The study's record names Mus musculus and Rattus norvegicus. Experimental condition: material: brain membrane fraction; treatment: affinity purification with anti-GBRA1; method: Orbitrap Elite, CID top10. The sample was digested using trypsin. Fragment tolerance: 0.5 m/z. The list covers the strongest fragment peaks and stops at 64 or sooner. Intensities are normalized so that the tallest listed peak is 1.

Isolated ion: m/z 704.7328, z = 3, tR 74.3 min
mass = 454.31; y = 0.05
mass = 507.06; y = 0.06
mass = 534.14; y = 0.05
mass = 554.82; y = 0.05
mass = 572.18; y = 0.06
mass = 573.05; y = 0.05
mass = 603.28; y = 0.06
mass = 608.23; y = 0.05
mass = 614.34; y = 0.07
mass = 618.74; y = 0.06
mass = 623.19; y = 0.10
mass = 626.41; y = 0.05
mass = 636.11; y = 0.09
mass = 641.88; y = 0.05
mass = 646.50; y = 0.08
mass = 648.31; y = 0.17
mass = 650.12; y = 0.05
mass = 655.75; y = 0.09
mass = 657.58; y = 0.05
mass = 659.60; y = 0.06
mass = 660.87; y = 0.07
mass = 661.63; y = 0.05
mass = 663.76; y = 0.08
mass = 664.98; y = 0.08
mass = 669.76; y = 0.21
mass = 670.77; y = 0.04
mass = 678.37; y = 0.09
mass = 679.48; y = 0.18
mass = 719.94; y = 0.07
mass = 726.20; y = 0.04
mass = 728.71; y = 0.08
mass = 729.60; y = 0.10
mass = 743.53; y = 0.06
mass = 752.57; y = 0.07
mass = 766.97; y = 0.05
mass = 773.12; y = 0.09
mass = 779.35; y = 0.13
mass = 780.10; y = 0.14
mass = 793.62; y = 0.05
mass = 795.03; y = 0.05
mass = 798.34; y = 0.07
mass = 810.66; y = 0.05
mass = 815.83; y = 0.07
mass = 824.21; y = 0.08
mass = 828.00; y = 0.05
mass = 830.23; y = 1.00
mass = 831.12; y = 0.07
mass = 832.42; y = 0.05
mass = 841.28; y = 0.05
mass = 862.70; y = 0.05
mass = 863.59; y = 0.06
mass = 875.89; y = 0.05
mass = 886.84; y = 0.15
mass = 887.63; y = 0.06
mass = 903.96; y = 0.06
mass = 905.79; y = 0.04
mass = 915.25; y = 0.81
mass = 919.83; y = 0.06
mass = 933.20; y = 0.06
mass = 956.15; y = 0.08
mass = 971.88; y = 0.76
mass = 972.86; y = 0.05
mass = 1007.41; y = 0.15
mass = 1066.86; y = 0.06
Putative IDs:
1) VALGITTVLTMTTINTH(+57.02)LR | possible
2) VALGITTVLTM(+57.02)TTINTHLR | unlikely
What each peak is (best match):
mz,ion
454.31,b5
623.19,y10++
648.31,y17+++
679.48,y11++
728.71,y12++
779.35,y13++
830.23,y14++
886.84,y15++
915.25,y16++
971.88,y17++
1007.41,y18++